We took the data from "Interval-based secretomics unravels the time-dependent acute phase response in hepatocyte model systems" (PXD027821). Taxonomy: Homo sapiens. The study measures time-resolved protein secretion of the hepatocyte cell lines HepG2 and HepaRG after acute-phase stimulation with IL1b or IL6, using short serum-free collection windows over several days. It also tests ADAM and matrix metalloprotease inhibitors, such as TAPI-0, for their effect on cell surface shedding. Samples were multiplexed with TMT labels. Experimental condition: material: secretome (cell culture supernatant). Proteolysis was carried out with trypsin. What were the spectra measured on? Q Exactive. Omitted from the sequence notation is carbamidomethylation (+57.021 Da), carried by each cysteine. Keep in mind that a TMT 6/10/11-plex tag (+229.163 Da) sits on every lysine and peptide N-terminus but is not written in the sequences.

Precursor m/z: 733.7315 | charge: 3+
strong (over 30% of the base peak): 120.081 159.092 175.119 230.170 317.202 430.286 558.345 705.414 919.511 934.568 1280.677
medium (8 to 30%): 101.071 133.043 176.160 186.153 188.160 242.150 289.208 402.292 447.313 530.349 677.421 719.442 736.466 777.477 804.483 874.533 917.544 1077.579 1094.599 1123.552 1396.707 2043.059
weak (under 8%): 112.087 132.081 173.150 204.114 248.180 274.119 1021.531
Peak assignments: y5 (736.466), y7 (934.568), y8 (1094.599), y9 (1280.677), b1 (317.202), b2 (430.286), b3 (558.345), b4 (705.414), b5 (804.483), b6 (919.511), y5-NH3 (719.442), y7-NH3 (917.544), y8-NH3 (1077.579), a1 (289.208), a2 (402.292), a3 (530.349), a4 (677.421), int IQ (242.150), immonium Q (101.071), immonium F (120.081), immonium C(cam) (133.043), immonium W (159.092), whole tag (230.170)
Likeliest peptide: SIQFVDWCPTGFKVG
Estimated confidence: probable
Lower-ranked matches: none
Mods: only the fixed ones
Chemical formula: C97[13C]8H157N21[15N]2O26S
Precursor error: +5.8 ppm
Share of listed intensity explained: 81%
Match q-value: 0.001
Residues the ladder does not order: P9-T10, G11-G15